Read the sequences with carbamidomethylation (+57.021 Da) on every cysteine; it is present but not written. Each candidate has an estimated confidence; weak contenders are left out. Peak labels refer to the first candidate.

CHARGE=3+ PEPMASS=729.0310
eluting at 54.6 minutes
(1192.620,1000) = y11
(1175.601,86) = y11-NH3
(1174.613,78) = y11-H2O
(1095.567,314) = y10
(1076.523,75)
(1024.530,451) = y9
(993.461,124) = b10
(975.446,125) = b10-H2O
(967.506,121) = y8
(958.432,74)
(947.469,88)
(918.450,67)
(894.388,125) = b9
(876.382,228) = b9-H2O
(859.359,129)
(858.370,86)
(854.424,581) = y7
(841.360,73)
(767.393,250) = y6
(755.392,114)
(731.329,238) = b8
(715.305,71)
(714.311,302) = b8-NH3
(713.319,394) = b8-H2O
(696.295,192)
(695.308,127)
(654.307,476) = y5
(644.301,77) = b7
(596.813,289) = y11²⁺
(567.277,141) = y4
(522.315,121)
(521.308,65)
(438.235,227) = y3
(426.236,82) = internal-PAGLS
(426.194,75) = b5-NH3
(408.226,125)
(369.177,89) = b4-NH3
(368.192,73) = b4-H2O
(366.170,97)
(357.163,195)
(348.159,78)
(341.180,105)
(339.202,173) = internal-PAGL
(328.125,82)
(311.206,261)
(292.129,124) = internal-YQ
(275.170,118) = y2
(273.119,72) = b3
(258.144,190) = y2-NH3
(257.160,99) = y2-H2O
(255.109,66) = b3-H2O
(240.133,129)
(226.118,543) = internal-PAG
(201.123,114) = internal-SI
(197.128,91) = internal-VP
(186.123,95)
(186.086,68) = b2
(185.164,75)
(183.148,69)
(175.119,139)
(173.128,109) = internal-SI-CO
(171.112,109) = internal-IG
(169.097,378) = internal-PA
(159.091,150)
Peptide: QGSIGSNSYVPAGLSLSEYQK, probability 0.99
Calculated mass: 2184.0699 Da | Precursor error: +0.6 ppm | Bonds covered: 15 of 20 | Source protein: Uncharacterized protein (PTTT1_LOCUS38494, A0A8J9X6N9) | Protein's organism: Phaeodactylum tricornutum | Precursor neutral mass: 2184.071 Da | Order not shown by the fragments: Q1-G2, I4-N7, Q20-K21

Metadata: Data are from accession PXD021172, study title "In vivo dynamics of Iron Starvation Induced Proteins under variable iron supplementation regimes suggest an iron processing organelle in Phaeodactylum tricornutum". In terms of species, the sample is from Phaeodactylum tricornutum. Digestion was done with trypsin. Source instrument: Q Exactive Plus.